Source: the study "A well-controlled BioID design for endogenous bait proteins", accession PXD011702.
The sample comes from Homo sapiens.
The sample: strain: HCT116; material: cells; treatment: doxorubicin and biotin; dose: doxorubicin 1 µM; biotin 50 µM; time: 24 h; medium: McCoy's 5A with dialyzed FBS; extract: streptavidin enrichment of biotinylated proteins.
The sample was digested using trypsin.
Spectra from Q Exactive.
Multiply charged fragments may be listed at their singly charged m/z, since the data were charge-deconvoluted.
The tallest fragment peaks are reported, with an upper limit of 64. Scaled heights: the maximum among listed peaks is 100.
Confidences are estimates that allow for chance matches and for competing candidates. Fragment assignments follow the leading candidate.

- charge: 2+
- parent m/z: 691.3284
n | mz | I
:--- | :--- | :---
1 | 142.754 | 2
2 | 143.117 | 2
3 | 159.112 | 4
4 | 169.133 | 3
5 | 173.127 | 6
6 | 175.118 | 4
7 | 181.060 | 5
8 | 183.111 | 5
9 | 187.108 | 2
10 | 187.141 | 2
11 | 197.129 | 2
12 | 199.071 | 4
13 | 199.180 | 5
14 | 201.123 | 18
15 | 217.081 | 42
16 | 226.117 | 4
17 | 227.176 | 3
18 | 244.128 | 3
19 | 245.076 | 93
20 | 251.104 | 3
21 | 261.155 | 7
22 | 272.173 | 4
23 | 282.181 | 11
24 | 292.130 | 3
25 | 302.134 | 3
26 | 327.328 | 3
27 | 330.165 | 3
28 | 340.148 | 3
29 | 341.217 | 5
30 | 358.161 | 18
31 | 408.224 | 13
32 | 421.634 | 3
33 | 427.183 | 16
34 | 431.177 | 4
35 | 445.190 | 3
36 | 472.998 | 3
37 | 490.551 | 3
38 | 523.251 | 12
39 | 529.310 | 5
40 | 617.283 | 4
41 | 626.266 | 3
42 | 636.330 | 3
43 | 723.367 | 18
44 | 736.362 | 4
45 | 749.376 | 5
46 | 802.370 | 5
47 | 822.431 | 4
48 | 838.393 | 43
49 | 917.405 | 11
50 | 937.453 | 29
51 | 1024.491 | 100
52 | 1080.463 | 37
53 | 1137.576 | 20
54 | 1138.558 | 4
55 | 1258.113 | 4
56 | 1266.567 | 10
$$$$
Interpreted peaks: 261.155: y2, 408.224: y3, 523.251: y4, 636.330: y5, 723.367: y6, 838.393: y7, 937.453: y8, 1024.491: y9, 1137.576: y10, 245.076: b2, 358.161: b3, 445.190: b4, 244.128: y2-NH3, 340.148: b3-H2O, 427.183: b4-H2O, 217.081: a2, 330.165: a3, 159.112: int(SV-CO), 173.127: int(IS-CO), 183.111: int(IS-H2O), 187.108: int(SV), 201.123: int(IS), 302.134: int(SVD), 431.177: int(DSLD)
ID: DEISVDSLDFNK
Confidence: almost certain, 99%
Other possibilities: none close
Mods: none
Chemical formula: C59H92N14O24
Calculated monoisotopic mass: 1380.6409 Da
Mass error: +1.0 ppm
Explained intensity: 73%
Bond coverage: 9 of 11
Precursor neutral mass: 1380.642 Da
Order not fixed by the main ion series: D1-E2, N11-K12